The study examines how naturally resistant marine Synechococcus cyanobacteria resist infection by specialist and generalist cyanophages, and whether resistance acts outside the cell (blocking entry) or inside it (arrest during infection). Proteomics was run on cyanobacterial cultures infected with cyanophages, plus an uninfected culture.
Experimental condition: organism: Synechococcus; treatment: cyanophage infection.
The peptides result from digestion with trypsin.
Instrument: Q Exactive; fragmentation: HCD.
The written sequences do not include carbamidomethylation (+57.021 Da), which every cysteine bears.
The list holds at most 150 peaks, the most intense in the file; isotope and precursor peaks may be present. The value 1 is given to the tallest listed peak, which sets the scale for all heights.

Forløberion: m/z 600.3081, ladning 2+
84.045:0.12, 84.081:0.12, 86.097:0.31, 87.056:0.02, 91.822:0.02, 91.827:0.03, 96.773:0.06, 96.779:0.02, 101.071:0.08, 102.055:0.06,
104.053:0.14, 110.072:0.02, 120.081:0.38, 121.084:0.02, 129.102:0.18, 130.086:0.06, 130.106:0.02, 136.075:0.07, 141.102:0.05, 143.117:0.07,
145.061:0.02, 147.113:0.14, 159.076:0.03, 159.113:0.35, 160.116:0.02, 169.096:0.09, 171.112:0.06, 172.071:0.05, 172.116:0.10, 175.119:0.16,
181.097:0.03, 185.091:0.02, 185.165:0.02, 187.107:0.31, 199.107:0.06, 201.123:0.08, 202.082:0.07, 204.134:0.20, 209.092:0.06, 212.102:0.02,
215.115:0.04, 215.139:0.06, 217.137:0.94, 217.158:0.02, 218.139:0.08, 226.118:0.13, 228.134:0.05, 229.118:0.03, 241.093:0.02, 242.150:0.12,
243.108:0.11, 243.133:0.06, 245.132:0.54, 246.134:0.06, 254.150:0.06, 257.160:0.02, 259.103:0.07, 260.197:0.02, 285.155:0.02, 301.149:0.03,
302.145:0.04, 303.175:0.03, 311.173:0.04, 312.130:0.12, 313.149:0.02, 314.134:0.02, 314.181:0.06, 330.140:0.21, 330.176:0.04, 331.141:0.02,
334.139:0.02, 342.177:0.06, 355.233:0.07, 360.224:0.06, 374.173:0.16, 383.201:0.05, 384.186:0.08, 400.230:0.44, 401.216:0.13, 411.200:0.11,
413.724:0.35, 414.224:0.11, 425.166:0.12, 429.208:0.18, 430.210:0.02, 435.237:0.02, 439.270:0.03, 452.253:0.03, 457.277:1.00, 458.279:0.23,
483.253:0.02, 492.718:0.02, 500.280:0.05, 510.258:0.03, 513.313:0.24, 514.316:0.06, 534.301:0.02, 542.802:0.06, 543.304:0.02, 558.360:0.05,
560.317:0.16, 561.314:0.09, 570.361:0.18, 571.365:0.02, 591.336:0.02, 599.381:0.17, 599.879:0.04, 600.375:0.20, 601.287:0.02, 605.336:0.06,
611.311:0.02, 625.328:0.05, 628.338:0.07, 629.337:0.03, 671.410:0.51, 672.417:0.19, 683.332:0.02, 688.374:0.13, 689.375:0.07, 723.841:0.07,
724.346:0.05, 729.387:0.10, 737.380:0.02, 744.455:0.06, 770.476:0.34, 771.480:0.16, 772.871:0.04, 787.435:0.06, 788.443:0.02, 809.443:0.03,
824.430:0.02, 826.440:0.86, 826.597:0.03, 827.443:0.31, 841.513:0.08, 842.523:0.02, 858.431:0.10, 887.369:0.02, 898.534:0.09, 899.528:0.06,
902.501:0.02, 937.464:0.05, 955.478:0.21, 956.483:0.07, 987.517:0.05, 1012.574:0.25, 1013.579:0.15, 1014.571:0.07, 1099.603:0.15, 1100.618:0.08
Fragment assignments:
175.12: y1 +R
303.18: y2 +Q
400.23: y3 +P
513.31: y4 +I
628.34: y5 +D
729.39: y6 +T
826.44: y7 +P
413.72: y7++
955.48: y8 +E
245.13: b2 +ML
374.17: b3 +E
383.20: y3-NH3
611.31: y5-NH3
937.46: y8-H2O
217.14: a2
314.13: internal PTD
84.05: Imm-E-H2O
86.10: Imm-L/I
101.07: Imm-Q
102.06: Imm-E
104.05: Imm-M
218.14: a2 13C
246.13: b2 13C
414.22: y7++ 13C
514.32: y4 13C
629.34: y5 13C
827.44: y7 13C
956.48: y8 13C
Candidates, best first:
  MLEPTDIPQR | 99%
Calculated mass: 1198.6016 Da | Bonds covered: 8 of 9 | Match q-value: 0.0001 | Precursor neutral mass: 1198.602 Da